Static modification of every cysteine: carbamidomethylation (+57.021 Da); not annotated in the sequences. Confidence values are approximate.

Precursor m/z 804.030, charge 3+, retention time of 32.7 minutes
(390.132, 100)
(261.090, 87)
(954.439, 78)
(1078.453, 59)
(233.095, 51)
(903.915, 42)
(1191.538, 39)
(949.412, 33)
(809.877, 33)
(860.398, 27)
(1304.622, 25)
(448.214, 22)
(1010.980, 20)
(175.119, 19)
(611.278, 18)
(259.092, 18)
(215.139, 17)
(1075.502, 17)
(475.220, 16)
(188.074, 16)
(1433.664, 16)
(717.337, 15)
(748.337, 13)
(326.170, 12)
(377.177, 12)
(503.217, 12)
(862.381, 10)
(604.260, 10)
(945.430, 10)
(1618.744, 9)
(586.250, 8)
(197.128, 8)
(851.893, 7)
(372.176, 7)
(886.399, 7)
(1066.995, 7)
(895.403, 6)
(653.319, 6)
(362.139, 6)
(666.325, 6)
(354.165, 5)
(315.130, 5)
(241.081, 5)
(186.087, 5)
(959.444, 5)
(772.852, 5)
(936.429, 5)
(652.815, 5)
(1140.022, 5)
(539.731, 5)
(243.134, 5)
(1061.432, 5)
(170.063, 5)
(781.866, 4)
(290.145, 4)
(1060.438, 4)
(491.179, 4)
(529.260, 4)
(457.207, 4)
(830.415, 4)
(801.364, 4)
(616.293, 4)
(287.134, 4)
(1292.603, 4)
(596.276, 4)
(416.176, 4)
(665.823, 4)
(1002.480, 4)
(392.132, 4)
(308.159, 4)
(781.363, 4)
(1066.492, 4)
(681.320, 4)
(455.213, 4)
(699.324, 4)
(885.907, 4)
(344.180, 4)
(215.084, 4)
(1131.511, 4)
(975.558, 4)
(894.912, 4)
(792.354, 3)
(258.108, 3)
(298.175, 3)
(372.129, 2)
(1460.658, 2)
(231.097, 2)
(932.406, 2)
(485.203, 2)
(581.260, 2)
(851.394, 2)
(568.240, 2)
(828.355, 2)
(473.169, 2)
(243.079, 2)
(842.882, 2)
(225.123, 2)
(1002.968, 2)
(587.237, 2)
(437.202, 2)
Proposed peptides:
1) MEEITSTGQELIESNHYASDR	0.99
Mods: none
Molecular formula: C99H156N28O40S
Calculated monoisotopic mass: 2409.0754 Da
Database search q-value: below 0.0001
Measured neutral mass: 2409.068 Da
Stretches of unproven order: none
Labelled peaks:
mz,ion
175.119,y1
290.145,y2
377.177,y3
448.214,y4
611.278,y5
748.337,y6
862.381,y7
949.412,y8
1078.453,y9
539.731,y9++
1191.538,y10
596.276,y10++
1304.622,y11
652.815,y11++
1433.664,y12
717.337,y12++
781.363,y13++
1618.744,y14
809.877,y14++
860.398,y15++
903.915,y16++
954.439,y17++
1010.980,y18++
1075.502,y19++
1140.022,y20++
261.090,b2
390.132,b3
503.217,b4
604.260,b5
1060.438,y9-H2O
1061.432,y9-NH3
772.852,y13-NH3++
801.364,y14-NH3++
851.394,y15-H2O++
851.893,y15-NH3++
894.912,y16-H2O++
895.403,y16-NH3++
945.430,y17-H2O++
1066.492,y19-H2O++
1066.995,y19-NH3++
1131.511,y20-NH3++
243.079,b2-H2O
485.203,b4-H2O
586.250,b5-H2O
233.095,a2
362.139,a3
475.220,a4
186.087,internal GQ
197.128,internal IT-H2O
215.139,internal IT
225.123,internal EI-H2O
231.097,internal EE-CO
241.081,internal EE-H2O
243.134,internal EI
258.108,internal QE
259.092,internal EE
287.134,internal TGQ
315.130,internal GQE
326.170,internal EIT-H2O
344.180,internal EIT
354.165,internal EEI-H2O
372.176,internal EEI
416.176,internal TGQE
653.319,y11++ 13C
781.866,y13++ 13C

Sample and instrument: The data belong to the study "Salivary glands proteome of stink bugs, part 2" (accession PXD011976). organism=Nezara viridula. The sample: material: salivary glands; sex and stage: mature female; extract: soluble protein extract, trypsin digest. Protease: trypsin. Spectra from Q Exactive Plus.